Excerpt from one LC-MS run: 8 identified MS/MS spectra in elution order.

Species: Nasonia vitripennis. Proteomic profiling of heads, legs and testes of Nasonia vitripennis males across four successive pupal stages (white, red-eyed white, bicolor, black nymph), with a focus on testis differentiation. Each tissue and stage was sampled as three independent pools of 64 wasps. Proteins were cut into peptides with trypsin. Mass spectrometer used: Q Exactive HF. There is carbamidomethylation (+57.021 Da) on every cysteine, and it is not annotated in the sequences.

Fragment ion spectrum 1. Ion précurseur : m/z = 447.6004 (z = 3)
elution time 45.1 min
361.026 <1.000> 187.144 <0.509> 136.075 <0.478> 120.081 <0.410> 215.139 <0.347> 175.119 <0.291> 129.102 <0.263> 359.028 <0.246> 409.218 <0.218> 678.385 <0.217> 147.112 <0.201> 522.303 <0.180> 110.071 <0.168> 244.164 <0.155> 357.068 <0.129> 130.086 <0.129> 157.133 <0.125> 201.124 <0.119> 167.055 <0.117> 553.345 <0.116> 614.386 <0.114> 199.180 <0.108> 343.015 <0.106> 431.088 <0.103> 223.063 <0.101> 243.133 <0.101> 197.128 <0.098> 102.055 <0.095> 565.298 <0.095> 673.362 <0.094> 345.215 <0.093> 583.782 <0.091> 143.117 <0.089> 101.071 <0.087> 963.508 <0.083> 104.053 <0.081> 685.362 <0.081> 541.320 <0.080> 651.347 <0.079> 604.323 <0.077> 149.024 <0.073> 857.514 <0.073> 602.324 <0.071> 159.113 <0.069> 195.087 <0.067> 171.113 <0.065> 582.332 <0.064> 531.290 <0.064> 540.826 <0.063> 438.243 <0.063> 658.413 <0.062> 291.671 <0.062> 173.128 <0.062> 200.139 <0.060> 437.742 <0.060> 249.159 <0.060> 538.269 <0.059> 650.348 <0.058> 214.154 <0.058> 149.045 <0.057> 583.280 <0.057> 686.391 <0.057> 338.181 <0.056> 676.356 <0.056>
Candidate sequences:
1. IEQIQEAILKR (prob. 90%)
Precursor error: -2.2 ppm
Cleavages seen: 3 of 10
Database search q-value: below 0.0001
Fragment ions: 101.07 [Imm-Q] | 102.06 [Imm-E] | 175.12 [y1] | 200.14 [y3-17^2] | 215.14 [a2] | 243.13 [b2] | 540.83 [y9-18^2] | 541.32 [y9-17^2] | 857.51 [y7]

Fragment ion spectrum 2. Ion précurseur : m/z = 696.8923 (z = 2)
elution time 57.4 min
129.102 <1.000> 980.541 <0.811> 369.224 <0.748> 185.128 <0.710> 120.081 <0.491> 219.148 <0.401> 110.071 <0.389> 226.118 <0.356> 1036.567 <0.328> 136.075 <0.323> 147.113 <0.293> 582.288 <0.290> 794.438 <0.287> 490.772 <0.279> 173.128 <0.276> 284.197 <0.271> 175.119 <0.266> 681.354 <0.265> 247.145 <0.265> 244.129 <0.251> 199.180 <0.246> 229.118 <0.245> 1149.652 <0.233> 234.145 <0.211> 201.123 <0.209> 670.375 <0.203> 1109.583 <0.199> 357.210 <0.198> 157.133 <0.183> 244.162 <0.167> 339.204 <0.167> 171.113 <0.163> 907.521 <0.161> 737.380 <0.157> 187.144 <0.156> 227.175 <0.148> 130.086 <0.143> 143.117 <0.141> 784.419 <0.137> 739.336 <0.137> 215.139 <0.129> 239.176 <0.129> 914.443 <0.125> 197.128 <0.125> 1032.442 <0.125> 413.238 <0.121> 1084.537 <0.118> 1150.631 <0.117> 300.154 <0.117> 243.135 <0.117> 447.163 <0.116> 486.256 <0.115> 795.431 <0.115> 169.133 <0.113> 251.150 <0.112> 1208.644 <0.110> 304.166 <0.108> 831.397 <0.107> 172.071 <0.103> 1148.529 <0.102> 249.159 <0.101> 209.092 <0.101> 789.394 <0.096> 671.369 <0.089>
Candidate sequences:
1. DKLELLVGYQSK (prob. 99%)
Precursor error: +2.9 ppm
Cleavages seen: 8 of 11
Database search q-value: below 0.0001
Fragment ions: 129.10 [y1-18] | 130.09 [y1-17] | 136.08 [Imm-Y] | 147.11 [y1] | 226.12 [b2-18] | 234.15 [y2] | 244.13 [b2] | 339.20 [b3-18] | 357.21 [b3] | 486.26 [b4] | 582.29 [y5] | 681.35 [y6] | 794.44 [y7] | 907.52 [y8] | 1036.57 [y9] | 1149.65 [y10]

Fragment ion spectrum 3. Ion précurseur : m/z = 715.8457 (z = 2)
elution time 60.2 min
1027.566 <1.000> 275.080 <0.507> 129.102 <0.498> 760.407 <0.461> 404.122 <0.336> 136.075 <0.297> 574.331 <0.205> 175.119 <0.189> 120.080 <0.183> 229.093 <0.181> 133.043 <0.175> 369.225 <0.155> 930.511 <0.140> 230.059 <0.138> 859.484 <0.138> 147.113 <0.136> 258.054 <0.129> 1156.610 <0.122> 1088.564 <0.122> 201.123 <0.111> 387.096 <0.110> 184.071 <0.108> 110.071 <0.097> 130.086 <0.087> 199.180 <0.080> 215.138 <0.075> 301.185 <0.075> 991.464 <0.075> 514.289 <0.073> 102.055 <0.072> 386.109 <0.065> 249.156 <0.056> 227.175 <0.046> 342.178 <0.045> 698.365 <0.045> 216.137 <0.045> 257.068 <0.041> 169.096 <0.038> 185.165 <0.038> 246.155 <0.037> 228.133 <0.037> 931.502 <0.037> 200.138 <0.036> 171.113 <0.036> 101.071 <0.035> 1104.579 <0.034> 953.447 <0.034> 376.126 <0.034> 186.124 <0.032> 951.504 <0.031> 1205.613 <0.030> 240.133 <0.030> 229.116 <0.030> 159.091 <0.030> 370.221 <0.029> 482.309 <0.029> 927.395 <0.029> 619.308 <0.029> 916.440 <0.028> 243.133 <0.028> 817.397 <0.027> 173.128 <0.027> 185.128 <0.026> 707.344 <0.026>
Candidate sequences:
1. CNEPAVWSQLAR (prob. 99%)
Precursor error: -0.3 ppm
Cleavages seen: 8 of 11
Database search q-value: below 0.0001
Fragment ions: 101.07 [Imm-Q] | 102.06 [Imm-E] | 133.04 [a1] | 159.09 [Imm-W] | 169.10 [PA internal] | 171.11 [AV internal] | 175.12 [y1] | 185.13 [LA internal] | 246.16 [y2] | 257.07 [b2-18] | 258.05 [b2-17] | 275.08 [b2] | 376.13 [a3] | 386.11 [b3-18] | 387.10 [b3-17] | 404.12 [b3] | 514.29 [y9^2] | 574.33 [y5] | 760.41 [y6] | 859.48 [y7] | 930.51 [y8] | 1027.57 [y9] | 1156.61 [y10]

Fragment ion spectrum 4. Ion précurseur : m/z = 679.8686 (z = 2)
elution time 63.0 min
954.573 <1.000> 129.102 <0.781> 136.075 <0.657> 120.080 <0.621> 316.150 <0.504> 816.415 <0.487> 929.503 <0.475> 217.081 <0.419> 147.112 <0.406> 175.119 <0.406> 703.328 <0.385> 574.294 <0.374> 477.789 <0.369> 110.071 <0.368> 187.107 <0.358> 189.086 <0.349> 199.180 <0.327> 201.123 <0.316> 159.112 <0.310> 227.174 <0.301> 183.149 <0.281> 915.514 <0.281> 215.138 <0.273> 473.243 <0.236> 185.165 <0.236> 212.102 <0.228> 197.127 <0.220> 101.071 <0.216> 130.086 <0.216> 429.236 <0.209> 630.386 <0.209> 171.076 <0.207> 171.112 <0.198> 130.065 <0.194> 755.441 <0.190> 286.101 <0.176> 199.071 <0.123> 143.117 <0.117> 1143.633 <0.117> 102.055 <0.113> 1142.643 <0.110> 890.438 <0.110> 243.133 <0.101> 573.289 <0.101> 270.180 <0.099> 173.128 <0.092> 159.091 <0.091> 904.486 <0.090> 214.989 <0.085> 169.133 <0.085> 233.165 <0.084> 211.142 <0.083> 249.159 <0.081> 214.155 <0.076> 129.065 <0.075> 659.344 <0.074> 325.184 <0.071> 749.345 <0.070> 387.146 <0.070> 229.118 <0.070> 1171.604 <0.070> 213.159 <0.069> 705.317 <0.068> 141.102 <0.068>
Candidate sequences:
1. SVEILLETPNSR selected as M+1 (prob. 85%)
Cleavages seen: 8 of 11
Fragment ions: 102.06 [Imm-E] | 159.11 [a2] | 175.12 [y1] | 187.11 [b2] | 316.15 [b3] | 429.24 [b4] | 473.24 [y4] | 574.29 [y5] | 703.33 [y6] | 816.42 [y7] | 929.50 [y8]

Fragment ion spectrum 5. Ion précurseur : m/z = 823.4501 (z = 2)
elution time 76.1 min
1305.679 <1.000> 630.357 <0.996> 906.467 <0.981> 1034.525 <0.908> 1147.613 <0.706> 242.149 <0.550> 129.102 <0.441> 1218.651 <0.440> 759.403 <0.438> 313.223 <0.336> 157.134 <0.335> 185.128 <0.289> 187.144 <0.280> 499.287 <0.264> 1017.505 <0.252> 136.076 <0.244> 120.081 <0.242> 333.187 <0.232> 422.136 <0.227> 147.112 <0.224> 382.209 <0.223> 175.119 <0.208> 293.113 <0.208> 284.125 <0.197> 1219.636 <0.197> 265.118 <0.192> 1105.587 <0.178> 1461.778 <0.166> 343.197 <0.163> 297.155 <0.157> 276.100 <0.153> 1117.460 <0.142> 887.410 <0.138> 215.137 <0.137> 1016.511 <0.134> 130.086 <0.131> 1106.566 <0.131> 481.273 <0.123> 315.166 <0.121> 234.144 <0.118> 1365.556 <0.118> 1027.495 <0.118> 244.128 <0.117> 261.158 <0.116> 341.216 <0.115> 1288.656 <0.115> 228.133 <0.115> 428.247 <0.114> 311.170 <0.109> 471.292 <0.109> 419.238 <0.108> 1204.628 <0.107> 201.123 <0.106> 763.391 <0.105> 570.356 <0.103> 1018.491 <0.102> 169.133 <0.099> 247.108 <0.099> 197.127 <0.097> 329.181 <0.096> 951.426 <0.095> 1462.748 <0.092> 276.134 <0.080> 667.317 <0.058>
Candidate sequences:
1. AIGVSALQFEPSIGTR (prob. 99%)
Precursor error: +1.3 ppm
Cleavages seen: 11 of 15
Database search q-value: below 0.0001
Fragment ions: 120.08 [Imm-F] | 157.13 [a2] | 175.12 [y1] | 185.13 [b2] | 201.12 [SI internal] | 242.15 [b3] | 244.13 [GVS internal] | 276.13 [QF internal] | 313.22 [a4] | 315.17 [GVSA internal] | 333.19 [y3] | 341.22 [b4] | 428.25 [b5] | 471.29 [a6] | 481.27 [b6-18] | 499.29 [b6] | 630.36 [y6] | 759.40 [y7] | 906.47 [y8] | 1016.51 [y9-18] | 1017.51 [y9-17] | 1034.53 [y9] | 1147.61 [y10] | 1218.65 [y11] | 1288.66 [y12-17] | 1305.68 [y12] | 1461.78 [y14]

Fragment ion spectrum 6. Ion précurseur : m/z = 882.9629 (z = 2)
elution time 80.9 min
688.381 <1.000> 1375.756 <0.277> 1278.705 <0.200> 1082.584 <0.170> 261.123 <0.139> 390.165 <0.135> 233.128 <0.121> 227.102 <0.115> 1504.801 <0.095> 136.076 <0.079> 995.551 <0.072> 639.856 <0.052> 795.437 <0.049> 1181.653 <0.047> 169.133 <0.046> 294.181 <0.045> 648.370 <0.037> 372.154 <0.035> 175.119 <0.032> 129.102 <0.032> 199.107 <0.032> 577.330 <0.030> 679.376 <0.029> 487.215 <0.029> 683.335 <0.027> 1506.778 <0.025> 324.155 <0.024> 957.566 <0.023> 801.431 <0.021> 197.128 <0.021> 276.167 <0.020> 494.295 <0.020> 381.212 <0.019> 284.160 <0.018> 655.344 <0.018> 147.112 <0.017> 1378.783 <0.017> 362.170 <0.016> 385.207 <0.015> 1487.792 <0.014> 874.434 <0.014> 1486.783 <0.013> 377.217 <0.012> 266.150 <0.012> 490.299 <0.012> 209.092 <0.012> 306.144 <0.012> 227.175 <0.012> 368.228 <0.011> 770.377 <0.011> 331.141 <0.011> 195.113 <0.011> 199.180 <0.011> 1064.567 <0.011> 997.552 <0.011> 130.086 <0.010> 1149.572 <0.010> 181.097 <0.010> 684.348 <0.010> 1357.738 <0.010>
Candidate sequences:
1. YPEPPVSLSFASTLTR (prob. 99%)
Precursor error: +1.0 ppm
Cleavages seen: 13 of 15
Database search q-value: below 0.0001
Fragment ions: 136.08 [Imm-Y] | 169.13 [PV-28 internal] | 175.12 [y1] | 195.11 [PP internal] | 197.13 [PV internal] | 199.11 [PE-28 internal] | 209.09 [PE-18 internal] | 227.10 [PE internal] | 233.13 [a2] | 261.12 [b2] | 266.15 [PVS-18 internal] | 276.17 [y2] | 284.16 [PVS internal] | 294.18 [PPV internal] | 306.14 [SFA internal] | 324.16 [PEP internal] | 362.17 [a3] | 372.15 [b3-18] | 381.21 [PPVS internal] | 390.17 [b3] | 487.22 [b4] | 490.30 [y4] | 494.30 [PPVSL internal] | 577.33 [y5] | 639.86 [y12^2] | 648.37 [y6] | 655.34 [a6] | 679.38 [y13-18^2] | 683.34 [b6] | 688.38 [y13^2] | 770.38 [b7] | 795.44 [y7] | 801.43 [y15^2] | 995.55 [y9] | 1064.57 [y10-18] | 1082.58 [y10] | 1181.65 [y11] | 1278.71 [y12] | 1357.74 [y13-18] | 1375.76 [y13] | 1486.78 [y14-18] | 1487.79 [y14-18 iso1] | 1504.80 [y14]

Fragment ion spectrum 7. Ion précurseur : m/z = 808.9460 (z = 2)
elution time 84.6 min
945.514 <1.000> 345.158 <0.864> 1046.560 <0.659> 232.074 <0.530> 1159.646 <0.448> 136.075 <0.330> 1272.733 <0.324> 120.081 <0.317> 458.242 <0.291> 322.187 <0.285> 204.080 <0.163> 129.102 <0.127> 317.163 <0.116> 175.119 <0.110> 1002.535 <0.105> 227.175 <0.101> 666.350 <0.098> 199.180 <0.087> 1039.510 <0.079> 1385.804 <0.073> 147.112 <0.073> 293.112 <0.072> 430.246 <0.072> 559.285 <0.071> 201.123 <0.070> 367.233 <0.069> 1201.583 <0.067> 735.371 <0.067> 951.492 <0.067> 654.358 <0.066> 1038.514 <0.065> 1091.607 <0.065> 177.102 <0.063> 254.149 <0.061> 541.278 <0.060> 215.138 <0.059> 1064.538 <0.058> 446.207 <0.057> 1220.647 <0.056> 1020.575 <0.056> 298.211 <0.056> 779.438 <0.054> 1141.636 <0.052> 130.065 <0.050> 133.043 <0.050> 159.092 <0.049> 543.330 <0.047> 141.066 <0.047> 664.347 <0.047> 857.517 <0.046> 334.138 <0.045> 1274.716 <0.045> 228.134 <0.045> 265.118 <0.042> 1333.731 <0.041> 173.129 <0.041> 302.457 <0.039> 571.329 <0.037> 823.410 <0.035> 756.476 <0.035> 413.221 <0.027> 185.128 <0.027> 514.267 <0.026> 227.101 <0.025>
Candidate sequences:
1. CAILLTPLAINDFR (prob. 99%)
Precursor error: +1.1 ppm
Cleavages seen: 8 of 13
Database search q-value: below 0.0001
Fragment ions: 120.08 [Imm-F] | 133.04 [a1] | 175.12 [y1] | 185.13 [AI internal] | 199.18 [IL-28 internal] | 204.08 [a2] | 215.14 [LT internal] | 227.18 [IL internal] | 228.13 [IN internal] | 232.07 [b2] | 298.21 [AIL internal] | 317.16 [a3] | 322.19 [y2] | 345.16 [b3] | 430.25 [a4] | 458.24 [b4] | 543.33 [a5] | 571.33 [b5] | 654.36 [b6-18] | 735.37 [y6] | 945.51 [y8] | 1046.56 [y9] | 1141.64 [y10-18] | 1159.65 [y10] | 1272.73 [y11] | 1385.80 [y12]
Apparently also in the isolation window: ANETPVGLAGYFYSGDISQIYR [z=3] - 779.44 [y6] | 951.49 [y8] | 1038.51 [y9] | 1201.58 [y10]

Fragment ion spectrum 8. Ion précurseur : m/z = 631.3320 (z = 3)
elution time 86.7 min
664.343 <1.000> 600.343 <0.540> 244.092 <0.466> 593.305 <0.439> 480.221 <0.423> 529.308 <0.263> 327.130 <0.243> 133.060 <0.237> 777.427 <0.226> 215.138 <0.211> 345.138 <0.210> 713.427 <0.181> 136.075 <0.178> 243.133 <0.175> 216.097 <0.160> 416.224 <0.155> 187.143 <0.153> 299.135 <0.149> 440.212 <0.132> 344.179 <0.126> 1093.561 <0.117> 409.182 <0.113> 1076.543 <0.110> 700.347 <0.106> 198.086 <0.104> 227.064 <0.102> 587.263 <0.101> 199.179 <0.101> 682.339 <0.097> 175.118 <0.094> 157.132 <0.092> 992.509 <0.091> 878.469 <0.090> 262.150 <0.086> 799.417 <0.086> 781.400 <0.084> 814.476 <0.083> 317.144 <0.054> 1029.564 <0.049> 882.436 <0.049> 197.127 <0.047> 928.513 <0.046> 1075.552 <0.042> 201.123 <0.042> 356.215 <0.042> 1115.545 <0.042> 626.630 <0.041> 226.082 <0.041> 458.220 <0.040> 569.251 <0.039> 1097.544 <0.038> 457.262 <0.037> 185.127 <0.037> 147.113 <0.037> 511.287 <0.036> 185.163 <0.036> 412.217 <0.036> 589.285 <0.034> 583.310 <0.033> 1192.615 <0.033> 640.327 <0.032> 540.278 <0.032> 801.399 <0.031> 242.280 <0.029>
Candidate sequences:
1. DQTIELVTNTLALAM(ox)SR (prob. 99%)
Precursor error: +1.1 ppm
Cleavages seen: 15 of 16
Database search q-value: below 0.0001
Fragment ions: 157.13 [LA-28 internal] | 175.12 [y1] | 185.13 [LA internal] | 187.14 [TI-28 internal] | 197.13 [TI-18 internal] | 201.12 [VT internal] | 215.14 [TI internal] | 216.10 [a2] | 226.08 [b2-18] | 227.06 [b2-17] | 243.13 [IE internal] | 244.09 [b2] | 262.15 [y2] | 317.14 [a3] | 327.13 [b3-18] | 344.18 [TIE internal] | 345.14 [b3] | 356.22 [IEL internal] | 409.18 [y3] | 416.22 [y4-64] | 440.21 [b4-18] | 457.26 [TIEL internal] | 458.22 [b4] | 480.22 [y4] | 529.31 [y5-64] | 569.25 [b5-18] | 587.26 [b5] | 593.31 [y5] | 600.34 [y6-64] | 664.34 [y6] | 682.34 [b6-18] | 700.35 [b6] | 713.43 [y7-64] | 777.43 [y7] | 781.40 [b7-18] | 799.42 [b7] | 814.48 [y8-64] | 878.47 [y8] | 882.44 [b8-18] | 928.51 [y9-64] | 992.51 [y9] | 1029.56 [y10-64] | 1075.55 [y10-18] | 1076.54 [y10-17] | 1093.56 [y10] | 1097.54 [b10-18] | 1115.55 [b10] | 1192.62 [y11]